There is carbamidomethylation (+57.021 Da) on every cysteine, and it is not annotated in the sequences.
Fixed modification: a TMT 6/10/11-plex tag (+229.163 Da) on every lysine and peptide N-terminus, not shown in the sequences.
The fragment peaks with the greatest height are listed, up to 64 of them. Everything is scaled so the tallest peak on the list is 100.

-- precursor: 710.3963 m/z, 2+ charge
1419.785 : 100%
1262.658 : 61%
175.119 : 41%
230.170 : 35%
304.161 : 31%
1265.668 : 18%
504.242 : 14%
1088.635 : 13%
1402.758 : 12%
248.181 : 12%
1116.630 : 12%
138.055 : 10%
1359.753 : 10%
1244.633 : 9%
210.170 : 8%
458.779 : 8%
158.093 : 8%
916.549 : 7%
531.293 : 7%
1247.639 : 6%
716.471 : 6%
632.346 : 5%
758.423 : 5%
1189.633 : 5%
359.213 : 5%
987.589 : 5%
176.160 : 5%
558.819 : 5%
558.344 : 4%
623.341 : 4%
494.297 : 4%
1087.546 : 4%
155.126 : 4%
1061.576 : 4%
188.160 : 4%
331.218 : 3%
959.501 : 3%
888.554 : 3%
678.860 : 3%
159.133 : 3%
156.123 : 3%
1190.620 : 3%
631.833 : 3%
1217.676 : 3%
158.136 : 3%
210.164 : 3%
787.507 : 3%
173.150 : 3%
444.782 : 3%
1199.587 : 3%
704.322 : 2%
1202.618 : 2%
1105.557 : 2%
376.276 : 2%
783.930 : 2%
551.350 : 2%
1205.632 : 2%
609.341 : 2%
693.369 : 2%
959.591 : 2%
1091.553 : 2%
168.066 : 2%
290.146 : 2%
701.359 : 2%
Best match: EKAEAEER (very strong, 98%)
Calculated monoisotopic mass: 1418.7771 Da; Precursor mass error: +0.7 ppm; Bond coverage: 7 of 7; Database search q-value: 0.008
Marked peaks: 1419.79 parent, 175.12 y1, 230.17 intact tag, 304.16 y2, 504.24 y4, 1088.64 a6, 1116.63 b6, 458.78 b4 2+, 158.09 y1-NH3, 916.55 b4, 531.29 y7 2+, 716.47 b2, 359.21 b1, 987.59 b5, 558.82 b6 2+, 558.34 internal KAE, 623.34 b7 2+, 494.30 b5 2+, 1061.58 y7, 331.22 a1, 888.55 a4, 787.51 b3, 704.32 y6, 959.59 a5

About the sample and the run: Experimental condition: organism: Eulimnogammarus cyaneus; material: whole body; mixed conditions: heat shock (24.6 °C, 24 h), control 6 °C before and after exposition, pooled reference. The protein sample was treated with trypsin for digestion. Acquisition instrument: Q Exactive. The peak lists were processed by MaxQuant, which moves fragments of known charge to their 1+ m/z.